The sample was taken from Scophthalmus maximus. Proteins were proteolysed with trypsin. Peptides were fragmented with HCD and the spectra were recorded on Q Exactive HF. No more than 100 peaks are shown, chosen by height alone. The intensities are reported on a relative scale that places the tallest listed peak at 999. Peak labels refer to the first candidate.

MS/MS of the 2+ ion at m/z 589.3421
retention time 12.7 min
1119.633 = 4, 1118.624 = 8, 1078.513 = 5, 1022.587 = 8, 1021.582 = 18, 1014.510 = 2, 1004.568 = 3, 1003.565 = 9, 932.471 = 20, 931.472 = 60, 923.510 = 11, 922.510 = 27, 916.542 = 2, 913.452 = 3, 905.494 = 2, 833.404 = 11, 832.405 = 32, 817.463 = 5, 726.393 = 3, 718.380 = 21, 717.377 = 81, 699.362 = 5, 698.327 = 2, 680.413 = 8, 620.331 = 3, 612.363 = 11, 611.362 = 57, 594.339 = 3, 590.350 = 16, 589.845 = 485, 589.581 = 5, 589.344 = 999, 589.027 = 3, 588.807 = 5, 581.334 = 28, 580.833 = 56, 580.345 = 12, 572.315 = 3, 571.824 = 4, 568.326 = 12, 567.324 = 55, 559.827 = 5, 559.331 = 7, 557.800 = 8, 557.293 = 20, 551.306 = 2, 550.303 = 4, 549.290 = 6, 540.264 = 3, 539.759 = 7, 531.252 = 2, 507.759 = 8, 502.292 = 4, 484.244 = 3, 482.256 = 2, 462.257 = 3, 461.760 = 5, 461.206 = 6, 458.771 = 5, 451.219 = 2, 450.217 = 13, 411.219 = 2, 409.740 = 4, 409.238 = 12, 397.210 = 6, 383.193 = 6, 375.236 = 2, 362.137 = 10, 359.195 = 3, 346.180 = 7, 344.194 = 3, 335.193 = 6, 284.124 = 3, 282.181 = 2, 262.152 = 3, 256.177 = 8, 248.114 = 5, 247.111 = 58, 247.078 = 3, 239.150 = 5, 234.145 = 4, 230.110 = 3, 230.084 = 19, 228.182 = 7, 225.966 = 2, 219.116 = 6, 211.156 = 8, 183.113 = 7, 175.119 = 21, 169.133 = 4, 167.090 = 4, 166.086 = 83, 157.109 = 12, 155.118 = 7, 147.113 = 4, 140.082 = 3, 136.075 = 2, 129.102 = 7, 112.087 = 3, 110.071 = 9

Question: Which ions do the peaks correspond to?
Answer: y1 (175.119), y2 (262.152), y5 (611.362), y6 (726.393), y8 (922.510), y8++ (461.760), y9 (1021.582), b2 (256.177), b5 (567.324), b6 (680.413), b7 (817.463), b7++ (409.238), b8 (916.542), b8++ (458.771), b9 (1003.565), b9++ (502.292), y1-H2O (157.109), y3-NH3 (344.194), y5-NH3 (594.339), y8-NH3 (905.494), b2-NH3 (239.150), b5-NH3 (550.303), a2 (228.182), precursor-H2O++ (580.345), precursor-NH3++ (580.833), precursor++ (589.344), Imm-H (110.071), Imm-R-NH3 (112.087), b7++ isotope (409.740), y8++ isotope (462.257), b5-NH3 isotope (551.306), b5 isotope (568.326), precursor-NH3++ isotope (581.334), precursor++ isotope (589.845), precursor++ 2nd isotope (590.350), y5 isotope (612.363), y8 isotope (923.510), b9 isotope (1004.568), y9 isotope (1022.587)

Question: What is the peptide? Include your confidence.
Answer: RVPVDIHVSR, 0.99
Looks chimeric with: VM(ox)VDPAVDTSK [z=2] - y1 (147.113), y2 (234.145), b2 (247.111), y3 (335.193), b3 (346.180), y4 (450.217), b4 (461.206), y5 (549.290), y7 (717.377), y8 (832.405), y9 (931.472), y10 (1078.513)